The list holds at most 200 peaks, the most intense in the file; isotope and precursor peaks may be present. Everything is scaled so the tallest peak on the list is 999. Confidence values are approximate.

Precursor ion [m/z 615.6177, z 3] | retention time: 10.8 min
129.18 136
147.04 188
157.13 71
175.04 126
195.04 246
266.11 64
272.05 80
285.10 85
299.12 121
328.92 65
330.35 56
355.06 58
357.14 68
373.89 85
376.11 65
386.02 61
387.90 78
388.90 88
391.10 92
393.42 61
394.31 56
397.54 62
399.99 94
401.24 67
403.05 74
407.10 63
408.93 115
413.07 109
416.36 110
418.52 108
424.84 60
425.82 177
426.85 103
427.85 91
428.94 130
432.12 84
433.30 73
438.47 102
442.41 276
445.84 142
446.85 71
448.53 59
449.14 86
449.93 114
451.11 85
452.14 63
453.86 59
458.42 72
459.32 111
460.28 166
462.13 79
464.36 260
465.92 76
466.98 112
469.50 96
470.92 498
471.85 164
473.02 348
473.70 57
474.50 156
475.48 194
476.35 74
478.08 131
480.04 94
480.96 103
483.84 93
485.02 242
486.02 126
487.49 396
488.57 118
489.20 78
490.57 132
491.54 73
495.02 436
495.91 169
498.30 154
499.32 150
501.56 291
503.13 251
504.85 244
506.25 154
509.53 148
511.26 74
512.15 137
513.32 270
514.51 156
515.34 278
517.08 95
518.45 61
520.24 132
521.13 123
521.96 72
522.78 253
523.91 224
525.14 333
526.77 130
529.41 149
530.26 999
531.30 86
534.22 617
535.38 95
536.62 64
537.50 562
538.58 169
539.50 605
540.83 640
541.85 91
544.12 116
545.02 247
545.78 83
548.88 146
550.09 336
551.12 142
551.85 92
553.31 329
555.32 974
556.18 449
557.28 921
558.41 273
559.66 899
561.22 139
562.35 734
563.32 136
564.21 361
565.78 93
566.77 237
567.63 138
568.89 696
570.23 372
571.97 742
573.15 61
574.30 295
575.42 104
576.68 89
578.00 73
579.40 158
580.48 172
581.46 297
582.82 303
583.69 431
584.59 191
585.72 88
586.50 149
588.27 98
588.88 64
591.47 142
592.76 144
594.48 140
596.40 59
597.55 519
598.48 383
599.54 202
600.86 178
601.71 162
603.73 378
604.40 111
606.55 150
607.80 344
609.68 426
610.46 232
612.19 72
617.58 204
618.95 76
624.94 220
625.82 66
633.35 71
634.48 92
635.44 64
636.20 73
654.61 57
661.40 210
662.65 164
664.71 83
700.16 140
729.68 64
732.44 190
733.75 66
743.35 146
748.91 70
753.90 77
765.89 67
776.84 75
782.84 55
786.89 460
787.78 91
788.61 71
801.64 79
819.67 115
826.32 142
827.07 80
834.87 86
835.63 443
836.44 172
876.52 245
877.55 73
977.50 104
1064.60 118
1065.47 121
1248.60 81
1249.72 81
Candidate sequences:
- GHGHAHPSSTGSASTPNSR - 99%
Mods: none; Mass error: +0.2 ppm; Share of listed intensity explained: 13%; Bonds covered: 11 of 18; Protein: Uncharacterized protein (TGME49_232800, S8EZP4); Location: 440-458; Organism: Toxoplasma gondii
Peak assignments: 157.13 y1-18; 175.04 y1; 195.04 b2 or b4^2+; 376.11 y3; 460.28 b5; 473.02 y4; 489.20 y10^2+; 557.28 b12^2+; 574.30 y5; 575.42 y5 iso1; 592.76 b13^2+; 609.68 precursor-18^3+; 624.94 y13^2+; 661.40 y6; 732.44 y7; 835.63 b18^2+; 876.52 y9; 877.55 y9 iso1; 977.50 y10; 1064.60 y11; 1248.60 y13

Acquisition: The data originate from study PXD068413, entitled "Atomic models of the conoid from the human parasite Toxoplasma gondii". Taxonomy: Toxoplasma gondii. Peptides were generated by digestion with trypsin. MS/MS acquired on Orbitrap Eclipse. Fragment masses are of low resolution, good to about 0.5 m/z.